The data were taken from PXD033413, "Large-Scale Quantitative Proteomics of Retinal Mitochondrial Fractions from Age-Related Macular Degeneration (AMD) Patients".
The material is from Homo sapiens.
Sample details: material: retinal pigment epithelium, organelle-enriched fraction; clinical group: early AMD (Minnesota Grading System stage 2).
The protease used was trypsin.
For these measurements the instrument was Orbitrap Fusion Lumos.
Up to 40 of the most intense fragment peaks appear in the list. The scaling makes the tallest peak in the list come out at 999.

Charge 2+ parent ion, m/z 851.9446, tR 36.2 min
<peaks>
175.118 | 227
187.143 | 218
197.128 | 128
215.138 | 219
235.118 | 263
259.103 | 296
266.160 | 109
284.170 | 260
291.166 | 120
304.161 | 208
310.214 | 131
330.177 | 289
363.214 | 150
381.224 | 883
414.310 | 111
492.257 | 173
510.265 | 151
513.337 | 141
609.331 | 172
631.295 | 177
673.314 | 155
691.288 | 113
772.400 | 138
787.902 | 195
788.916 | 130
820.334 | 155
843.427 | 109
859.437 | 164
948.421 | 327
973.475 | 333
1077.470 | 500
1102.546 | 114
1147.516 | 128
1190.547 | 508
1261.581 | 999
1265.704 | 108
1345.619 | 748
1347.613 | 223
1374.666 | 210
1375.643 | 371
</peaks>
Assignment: KSLLALEKEEEEER
Reliability: high, 99%
Chemical formula: C72H123N19O28
Calculated mass: 1701.8785 Da
Mass error: -2.3 ppm
Intensity explained: 38%
Cleavages seen: 10 of 13
Species: Homo sapiens
Precursor neutral mass: 1701.875 Da
Order not fixed by the main ion series: S2-L3
Marked peaks: 175.118 -> y1; 304.161 -> y2; 513.337 -> b5; 631.295 -> y10++; 691.288 -> y5; 787.902 -> y13++; 820.334 -> y6; 843.427 -> prec-NH3++; 948.421 -> y7; 1077.470 -> y8; 1190.547 -> y9; 1261.581 -> y10; 1374.666 -> y11
Apparently also in the isolation window: LTLNC(cam)QNSYVEPHK/2 at m/z 851.91, with 215.138 -> b2; 284.170 -> y2; 381.224 -> y3; 510.265 -> y4; 609.331 -> y5; 772.400 -> y6; 973.475 -> y8